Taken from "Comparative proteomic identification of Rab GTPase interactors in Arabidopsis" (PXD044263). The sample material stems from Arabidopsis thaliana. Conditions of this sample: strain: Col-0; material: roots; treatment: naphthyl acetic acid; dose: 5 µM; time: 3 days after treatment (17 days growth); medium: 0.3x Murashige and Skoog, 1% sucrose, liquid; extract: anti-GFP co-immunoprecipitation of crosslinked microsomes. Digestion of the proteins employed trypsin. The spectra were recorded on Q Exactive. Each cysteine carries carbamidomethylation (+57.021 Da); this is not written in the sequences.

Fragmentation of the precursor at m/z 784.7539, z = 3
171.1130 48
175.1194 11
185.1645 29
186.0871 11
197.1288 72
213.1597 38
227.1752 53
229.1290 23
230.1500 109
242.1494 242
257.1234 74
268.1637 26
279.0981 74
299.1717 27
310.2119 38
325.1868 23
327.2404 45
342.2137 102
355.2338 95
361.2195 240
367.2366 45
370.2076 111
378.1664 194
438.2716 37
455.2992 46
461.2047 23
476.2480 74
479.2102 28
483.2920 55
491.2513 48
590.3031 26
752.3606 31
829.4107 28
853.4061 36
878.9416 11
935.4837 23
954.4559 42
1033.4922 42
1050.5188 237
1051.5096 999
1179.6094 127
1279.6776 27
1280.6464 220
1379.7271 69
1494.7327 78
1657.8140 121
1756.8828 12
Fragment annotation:
y1: 175.1194
y3: 361.2195
y4: 476.2480
y6: 752.3606
y7: 853.4061
y8: 954.4559
y9: 1051.5096
y10: 1179.6094
y10 2+: 590.3031
y11: 1280.6464
y12: 1379.7271
y13: 1494.7327
y14: 1657.8140
y14 2+: 829.4107
y15: 1756.8828
y15 2+: 878.9416
y16 2+: 935.4837
b3: 242.1494
b4: 299.1717
b5: 370.2076
b6: 483.2920
y9-H2O: 1033.4922
a5: 342.2137
a6: 455.2992
internal-LG: 171.1130
internal-LV-CO: 185.1645
internal-LV: 213.1597
internal-LL: 227.1752
internal-TK: 230.1500
internal-YD: 279.0981
internal-LGAL: 355.2338
internal-VYD: 378.1664
internal-LVYD: 491.2513
Match: GALGALLVYDVTKPTTFEN[Deamidated]VSR
Reliability: 0.98
Chemical formula: C106H170N26O34
Precursor mass error: +1.1 ppm
Backbone bonds with an ion: 17 of 21
Measured neutral mass: 2351.240 Da
Residues whose order the peaks leave open: G1-L3, F17-E18, V20-S21